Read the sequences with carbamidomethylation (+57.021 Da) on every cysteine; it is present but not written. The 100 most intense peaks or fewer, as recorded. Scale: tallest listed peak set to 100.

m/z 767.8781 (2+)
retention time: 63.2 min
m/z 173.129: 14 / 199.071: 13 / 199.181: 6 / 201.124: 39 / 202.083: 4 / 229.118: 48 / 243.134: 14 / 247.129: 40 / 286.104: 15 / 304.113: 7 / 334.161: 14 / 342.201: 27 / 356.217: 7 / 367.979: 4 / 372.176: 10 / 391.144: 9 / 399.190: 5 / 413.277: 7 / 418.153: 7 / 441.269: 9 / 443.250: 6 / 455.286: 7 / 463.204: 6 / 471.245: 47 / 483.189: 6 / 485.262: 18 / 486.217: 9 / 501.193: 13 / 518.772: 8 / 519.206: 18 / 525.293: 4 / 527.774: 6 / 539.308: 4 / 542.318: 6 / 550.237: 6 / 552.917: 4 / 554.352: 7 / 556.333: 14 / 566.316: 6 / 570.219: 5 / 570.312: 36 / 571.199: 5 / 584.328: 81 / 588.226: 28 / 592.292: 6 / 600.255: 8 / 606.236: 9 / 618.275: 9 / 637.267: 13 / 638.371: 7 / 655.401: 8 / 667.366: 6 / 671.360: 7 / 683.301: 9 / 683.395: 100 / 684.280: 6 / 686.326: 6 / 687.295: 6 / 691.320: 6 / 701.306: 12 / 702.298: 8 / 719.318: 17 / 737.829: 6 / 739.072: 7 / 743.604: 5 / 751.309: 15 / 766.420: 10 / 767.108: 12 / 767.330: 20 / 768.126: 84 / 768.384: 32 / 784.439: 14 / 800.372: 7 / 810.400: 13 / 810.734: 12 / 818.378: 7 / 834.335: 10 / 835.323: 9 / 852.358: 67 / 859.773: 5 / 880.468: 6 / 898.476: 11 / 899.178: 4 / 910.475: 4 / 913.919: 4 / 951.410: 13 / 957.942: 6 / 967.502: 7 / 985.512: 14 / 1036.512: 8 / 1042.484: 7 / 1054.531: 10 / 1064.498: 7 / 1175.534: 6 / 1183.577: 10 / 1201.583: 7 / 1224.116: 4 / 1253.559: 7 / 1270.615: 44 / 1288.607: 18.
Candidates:
1) VEIELVTNSSESLD, 99%
Formula: C64H107N15O28 | Monoisotopic mass: 1533.7410 Da | Matched intensity: 55% | Bonds covered: 11 of 13 | Protein: Pre-mRNA-splicing factor ATP-dependent RNA helicase-like protein cdc28 (cdc28, Q10752) | Peptide ends: one end was not made by the enzyme | Order taken from the database: V1-E2, L13-D14
Fragment matches: 201.124 a2, 202.083 internal NS, 229.118 b2, 243.134 internal EI, 247.129 y2, 286.104 internal SSE-H2O, 304.113 internal SSE, 334.161 y3, 342.201 b3, 356.217 internal IEL, 372.176 internal EIE, 391.144 internal SSES, 418.153 internal NSSE, 443.250 a4, 455.286 internal IELV, 463.204 y4, 471.245 b4, 485.262 internal EIEL, 550.237 y5, 556.333 a5, 566.316 b5-H2O, 584.328 b5, 637.267 y6, 655.401 a6, 683.395 b6, 751.309 y7, 784.439 b7, 834.335 y8-H2O, 835.323 y8-NH3, 852.358 y8, 880.468 b8-H2O, 898.476 b8, 967.502 b9-H2O, 985.512 b9, 1054.531 b10-H2O, 1064.498 y10, 1175.534 y11-H2O, 1183.577 b11-H2O, 1201.583 b11, 1270.615 b12-H2O

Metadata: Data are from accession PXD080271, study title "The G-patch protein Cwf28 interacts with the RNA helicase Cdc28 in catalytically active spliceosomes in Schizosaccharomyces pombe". Sample organism: Schizosaccharomyces pombe. Protease: trypsin. The peptide ions were fragmented by HCD; the mass spectrometer was LTQ Orbitrap Elite.